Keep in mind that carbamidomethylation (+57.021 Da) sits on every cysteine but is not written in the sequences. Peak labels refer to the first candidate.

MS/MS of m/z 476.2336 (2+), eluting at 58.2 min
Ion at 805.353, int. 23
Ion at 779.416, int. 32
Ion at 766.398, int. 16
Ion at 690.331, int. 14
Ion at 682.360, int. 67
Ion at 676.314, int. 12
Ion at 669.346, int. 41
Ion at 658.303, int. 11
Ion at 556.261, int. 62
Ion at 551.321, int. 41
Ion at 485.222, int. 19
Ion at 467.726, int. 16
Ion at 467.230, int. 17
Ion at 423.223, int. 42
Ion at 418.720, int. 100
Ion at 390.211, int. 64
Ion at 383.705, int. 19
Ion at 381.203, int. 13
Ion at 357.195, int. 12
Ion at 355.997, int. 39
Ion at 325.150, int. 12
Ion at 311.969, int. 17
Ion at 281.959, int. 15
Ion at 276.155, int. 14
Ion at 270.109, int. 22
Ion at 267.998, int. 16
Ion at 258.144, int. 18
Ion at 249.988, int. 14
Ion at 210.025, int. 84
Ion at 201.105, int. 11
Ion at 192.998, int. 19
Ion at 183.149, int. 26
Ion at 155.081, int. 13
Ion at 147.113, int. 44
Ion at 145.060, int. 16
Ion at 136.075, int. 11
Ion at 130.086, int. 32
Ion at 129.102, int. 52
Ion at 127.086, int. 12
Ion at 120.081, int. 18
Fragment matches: 120.081: Imm-F; 127.086: GP-CO internal; 129.102: y1-H2O; 130.086: y1-NH3; 145.060: a2; 147.113: y1; 155.081: GP internal; 258.144: y2-H2O; 270.109: b3; 276.155: y2; 357.195: PMK internal; 381.203: y6-H2O 2+; 390.211: y6 2+; 418.720: y7 2+; 423.223: y3; 467.230: precursor-H2O 2+; 467.726: precursor-NH3 2+; 551.321: y4; 658.303: b6-H2O; 676.314: b6; 682.360: y5; 779.416: y6; 805.353: b7
Suggested sequence: DGPMKFEK
Match probability: 99%
Precursor error: -0.5 ppm
Explained intensity: 61%
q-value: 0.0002
Protein match: Protein LSM14 homolog A (LSM14A, Q8ND56)
Observed mass: 950.453 Da

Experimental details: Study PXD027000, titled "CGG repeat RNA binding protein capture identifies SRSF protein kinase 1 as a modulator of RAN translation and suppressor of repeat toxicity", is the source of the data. The biological material was derived from Homo sapiens. Conditions of this sample: strain: HEK293T; material: cells; extract: FLAG pull-down of PP7-tagged RNA. The sample was digested using trypsin. Instrument: Orbitrap Fusion, HCD.